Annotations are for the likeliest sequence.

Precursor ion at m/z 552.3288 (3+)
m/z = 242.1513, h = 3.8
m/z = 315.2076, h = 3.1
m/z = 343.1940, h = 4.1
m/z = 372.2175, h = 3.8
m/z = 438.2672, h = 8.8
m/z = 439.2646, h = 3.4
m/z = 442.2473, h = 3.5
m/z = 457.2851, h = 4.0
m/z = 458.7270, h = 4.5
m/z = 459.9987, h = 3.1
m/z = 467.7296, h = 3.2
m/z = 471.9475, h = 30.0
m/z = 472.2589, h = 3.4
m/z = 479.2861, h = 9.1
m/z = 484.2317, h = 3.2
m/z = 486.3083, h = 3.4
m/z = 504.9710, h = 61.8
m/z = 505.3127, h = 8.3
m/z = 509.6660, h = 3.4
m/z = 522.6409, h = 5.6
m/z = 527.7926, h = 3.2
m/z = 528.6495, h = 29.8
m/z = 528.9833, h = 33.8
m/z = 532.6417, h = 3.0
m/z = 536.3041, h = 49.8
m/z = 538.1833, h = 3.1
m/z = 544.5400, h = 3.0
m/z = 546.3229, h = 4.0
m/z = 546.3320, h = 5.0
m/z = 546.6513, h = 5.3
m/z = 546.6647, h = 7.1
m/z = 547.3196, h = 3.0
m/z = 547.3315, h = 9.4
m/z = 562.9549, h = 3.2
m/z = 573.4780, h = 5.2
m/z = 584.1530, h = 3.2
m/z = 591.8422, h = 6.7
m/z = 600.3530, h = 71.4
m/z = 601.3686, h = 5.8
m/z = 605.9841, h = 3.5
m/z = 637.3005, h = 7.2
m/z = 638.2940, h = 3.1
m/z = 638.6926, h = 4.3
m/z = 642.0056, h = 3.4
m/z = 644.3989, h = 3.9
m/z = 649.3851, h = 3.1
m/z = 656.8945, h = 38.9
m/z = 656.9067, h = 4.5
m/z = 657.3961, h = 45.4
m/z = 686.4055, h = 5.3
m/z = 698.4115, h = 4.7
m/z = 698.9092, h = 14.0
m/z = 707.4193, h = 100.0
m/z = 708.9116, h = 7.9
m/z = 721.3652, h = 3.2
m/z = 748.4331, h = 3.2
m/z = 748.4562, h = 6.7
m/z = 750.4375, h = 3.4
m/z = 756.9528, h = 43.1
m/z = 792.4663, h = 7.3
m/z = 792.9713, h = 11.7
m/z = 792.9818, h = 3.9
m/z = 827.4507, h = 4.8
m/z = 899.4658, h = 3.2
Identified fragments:
686.41  y5
372.22  y6^2+
479.29  y8^2+
536.30  y9^2+
600.35  y10^2+
656.89  y11^2+
707.42  y12^2+
471.95  y12^3+
756.95  y13^2+
504.97  y13^3+
792.47  y14^2+
528.65  y14^3+
242.15  b3
343.19  b4
442.25  y3-NH3
827.45  y7-NH3
527.79  y9-NH3^2+
591.84  y10-NH3^2+
698.91  y12-NH3^2+
748.43  y13-NH3^2+
438.27  b5-H2O
546.32  prec-H2O^3+
546.65  prec-NH3^3+
528.98  y14^3+ isotope
657.40  y11^2+ isotope
792.97  y14^2+ isotope
What it could be:
1. AAVTLKNLTGLNQRR - 0.99
Modifications: none; Precursor mass error: +0.4 ppm; Share of listed intensity explained: 78%; Neutral mass: 1653.965 Da; Order not shown by the fragments: L8-T9, L11-R15

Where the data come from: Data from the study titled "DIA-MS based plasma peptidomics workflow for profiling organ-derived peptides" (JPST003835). Taxonomy: Mus musculus. Sample conditions: material: kidney; extract: endogenous peptide extract. No protease step here; the peptides were measured undigested. Recorded on timsTOF HT.